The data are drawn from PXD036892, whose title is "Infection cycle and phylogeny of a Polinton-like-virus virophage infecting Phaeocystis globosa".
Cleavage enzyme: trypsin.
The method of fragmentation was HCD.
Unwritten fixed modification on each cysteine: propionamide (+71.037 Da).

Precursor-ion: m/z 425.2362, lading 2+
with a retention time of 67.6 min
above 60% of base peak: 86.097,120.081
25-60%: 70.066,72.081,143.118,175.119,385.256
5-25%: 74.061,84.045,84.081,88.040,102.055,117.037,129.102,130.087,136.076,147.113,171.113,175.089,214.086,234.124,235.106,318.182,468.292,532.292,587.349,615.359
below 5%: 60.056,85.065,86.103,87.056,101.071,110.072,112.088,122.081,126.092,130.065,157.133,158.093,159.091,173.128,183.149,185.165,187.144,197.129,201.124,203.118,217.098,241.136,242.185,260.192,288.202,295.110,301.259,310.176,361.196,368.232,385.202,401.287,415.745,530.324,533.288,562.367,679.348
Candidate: GLFM[Oxidation]PLR, 0.95
Modified residues: oxidation on M4 | Monoisotopic mass: 848.4578 Da | Share of listed intensity explained: 54% | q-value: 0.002 | Protein: glutamate--tRNA ligase (PANT1444_LOCUS14954, A0A7S0EZM0) | Protein positions: 470-476 | Precursor neutral mass: 848.458 Da | Residues whose order the peaks leave open: G1-L2
Labelled peaks: 175.119 y1, 288.202 y2, 385.256 y3, 532.292 y4, 171.113 b2, 318.182 b3, 158.093 y1-NH3, 368.232 y3-NH3, 468.292 y4-CH4SO, 615.359 y5-CH4SO, 143.118 a2, 295.110 internal FM[Oxidation], 70.066 imm P, 86.097 imm L/I, 112.088 imm R-NH3, 120.081 imm F